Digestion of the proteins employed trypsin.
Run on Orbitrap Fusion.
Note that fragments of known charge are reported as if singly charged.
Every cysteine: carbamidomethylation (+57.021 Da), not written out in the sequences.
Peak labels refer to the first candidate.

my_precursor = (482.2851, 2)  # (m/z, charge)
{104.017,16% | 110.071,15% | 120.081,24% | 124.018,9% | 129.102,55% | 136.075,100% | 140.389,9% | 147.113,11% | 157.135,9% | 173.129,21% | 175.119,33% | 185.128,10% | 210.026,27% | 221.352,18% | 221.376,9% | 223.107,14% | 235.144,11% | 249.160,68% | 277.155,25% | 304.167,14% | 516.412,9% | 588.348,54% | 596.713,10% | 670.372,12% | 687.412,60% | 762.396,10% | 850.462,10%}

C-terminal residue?
Arginine, R.

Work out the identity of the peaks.
175.119 is y1 +R; 304.167 is y2 +E; 588.348 is y5 +GKV; 687.412 is y6 +V; 277.155 is b2 +IY; 249.160 is a2; 136.075 is Imm-Y

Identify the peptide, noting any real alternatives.
IYVGKVER
Conf.: high, 98%

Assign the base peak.
The identity of the m/z 136.075 peak is Imm-Y: the immonium ion of tyrosine.

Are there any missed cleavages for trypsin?
Cleavage was missed after K5, for a total of 1.

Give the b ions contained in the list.
b2.

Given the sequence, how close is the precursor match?
The calculated m/z equals 482.2847; accordingly, the error equals +0.8 ppm.